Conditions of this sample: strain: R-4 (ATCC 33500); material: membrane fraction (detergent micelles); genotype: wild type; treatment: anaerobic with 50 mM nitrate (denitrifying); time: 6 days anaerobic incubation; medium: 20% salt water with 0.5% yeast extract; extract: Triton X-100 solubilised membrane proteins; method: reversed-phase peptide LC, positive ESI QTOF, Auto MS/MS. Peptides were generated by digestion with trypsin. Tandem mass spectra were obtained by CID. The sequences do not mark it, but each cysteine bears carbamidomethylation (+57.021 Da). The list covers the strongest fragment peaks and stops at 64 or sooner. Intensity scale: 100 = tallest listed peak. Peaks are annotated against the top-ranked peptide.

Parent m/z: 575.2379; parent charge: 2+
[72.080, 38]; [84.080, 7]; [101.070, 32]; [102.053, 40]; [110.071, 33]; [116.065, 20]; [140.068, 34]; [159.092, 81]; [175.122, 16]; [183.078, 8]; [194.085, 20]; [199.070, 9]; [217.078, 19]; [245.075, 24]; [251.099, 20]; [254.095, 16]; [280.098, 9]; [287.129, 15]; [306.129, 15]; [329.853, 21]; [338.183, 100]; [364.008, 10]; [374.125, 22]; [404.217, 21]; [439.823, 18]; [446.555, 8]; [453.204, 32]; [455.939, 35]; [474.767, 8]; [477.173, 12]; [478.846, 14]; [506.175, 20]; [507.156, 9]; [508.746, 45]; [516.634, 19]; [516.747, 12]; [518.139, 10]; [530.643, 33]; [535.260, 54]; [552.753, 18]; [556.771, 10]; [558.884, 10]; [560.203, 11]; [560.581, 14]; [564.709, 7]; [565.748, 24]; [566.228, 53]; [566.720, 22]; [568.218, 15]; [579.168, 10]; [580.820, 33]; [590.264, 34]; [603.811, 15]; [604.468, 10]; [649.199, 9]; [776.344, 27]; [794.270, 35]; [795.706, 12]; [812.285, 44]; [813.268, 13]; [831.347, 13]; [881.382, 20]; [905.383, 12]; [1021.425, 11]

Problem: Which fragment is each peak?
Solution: a1 at 102.05, imm. H at 110.07, imm. W at 159.09, y1 at 175.12, a2 at 217.08, b2 at 245.08, y4-NH3²⁺ at 287.13, y2 at 338.18, b3 at 374.13, y3 at 453.20, b4 at 560.20, precursor-H2O²⁺ at 566.23, precursor-NH3²⁺ at 566.72, internal-DEWH at 568.22, y4 at 590.26, y5 at 776.34, b6-H2O at 794.27, b6 at 812.29, y6 at 905.38

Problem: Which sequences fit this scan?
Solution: EDEWHDYR
Chance of being right: 99%
Alternatives: none found

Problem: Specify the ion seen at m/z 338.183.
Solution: m/z 338.183 is y2: the last 2 residues (YR), charge 1+.

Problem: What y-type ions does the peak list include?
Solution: y1, y2, y3, y4, y5 and y6.